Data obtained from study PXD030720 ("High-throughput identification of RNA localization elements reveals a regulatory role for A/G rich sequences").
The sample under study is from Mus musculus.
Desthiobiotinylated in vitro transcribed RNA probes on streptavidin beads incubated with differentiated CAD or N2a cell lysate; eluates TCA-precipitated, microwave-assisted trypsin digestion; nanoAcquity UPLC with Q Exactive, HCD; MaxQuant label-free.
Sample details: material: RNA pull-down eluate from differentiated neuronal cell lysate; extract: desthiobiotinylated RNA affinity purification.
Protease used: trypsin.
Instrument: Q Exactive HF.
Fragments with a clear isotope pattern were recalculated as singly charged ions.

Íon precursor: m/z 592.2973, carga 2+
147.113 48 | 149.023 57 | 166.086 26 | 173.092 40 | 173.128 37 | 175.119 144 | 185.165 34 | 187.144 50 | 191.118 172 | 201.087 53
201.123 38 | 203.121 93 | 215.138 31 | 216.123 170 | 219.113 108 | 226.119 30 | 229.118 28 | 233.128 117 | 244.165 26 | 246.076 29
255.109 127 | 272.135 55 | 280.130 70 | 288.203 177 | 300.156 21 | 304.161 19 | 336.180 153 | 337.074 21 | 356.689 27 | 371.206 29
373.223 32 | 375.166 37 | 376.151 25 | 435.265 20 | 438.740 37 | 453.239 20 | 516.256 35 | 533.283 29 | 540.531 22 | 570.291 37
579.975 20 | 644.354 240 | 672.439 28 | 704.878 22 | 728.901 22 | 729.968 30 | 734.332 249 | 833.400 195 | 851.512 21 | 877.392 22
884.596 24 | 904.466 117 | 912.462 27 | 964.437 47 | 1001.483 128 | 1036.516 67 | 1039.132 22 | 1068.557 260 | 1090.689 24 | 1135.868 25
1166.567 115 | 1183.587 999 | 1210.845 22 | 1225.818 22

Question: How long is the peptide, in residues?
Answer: 9 residues long.

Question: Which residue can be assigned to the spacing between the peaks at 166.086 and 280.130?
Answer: Between the peaks lies a gap of 114.044, matching asparagine (N), for which the residue mass is 114.043.

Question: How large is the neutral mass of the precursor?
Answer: 1182.580 Da, found by subtracting 1.00728 from the m/z and multiplying the difference by 2.

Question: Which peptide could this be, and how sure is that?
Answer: DRPFKPYNF - 99%

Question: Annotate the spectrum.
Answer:
| m/z | ion |
|---|---|
| 166.086 | y1 |
| 255.109 | b2-NH3 |
| 272.135 | b2 |
| 280.130 | y2 |
| 371.206 | b6++ |
| 373.223 | internal-PFK |
| 375.166 | internal-PYN |
| 516.256 | b4 |
| 644.354 | b5 |
| 904.466 | b7 |
| 912.462 | y7 |
| 1001.483 | b8-NH3 |
| 1068.557 | y8 |
| 1183.587 | precursor |

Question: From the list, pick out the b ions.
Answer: b2, b4, b5, b6 and b7.